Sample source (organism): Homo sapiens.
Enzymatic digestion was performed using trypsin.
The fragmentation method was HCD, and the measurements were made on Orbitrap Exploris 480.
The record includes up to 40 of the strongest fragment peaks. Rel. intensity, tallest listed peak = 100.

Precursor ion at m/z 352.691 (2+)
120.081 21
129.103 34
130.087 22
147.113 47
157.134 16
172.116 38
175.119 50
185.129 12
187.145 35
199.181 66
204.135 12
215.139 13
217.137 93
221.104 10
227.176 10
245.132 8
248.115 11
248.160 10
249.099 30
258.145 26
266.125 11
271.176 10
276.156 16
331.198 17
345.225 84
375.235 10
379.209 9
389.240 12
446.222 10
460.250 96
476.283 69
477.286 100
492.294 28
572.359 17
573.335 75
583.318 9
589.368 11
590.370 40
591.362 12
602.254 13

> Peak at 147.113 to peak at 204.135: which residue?
With a residue mass of 57.021, glycine (G) matches the gap of 57.022.

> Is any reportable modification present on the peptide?
No, none.

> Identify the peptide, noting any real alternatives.
MPKSGGK
Confidence: fairly high, 95%
Next best: none

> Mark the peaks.
573.335 y6; 476.283 y5; 147.113 y1; 129.103 y1-H2O; 130.087 y1-NH3; 204.135 y2

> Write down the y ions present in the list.
y1, y2, y5 and y6.

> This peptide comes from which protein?
Zinc finger protein 296 (ZNF296, Q8WUU4), residues 374 to 380.

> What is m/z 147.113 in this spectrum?
Peak at m/z 147.113, assigned y1: the last residue (K), charge 1+.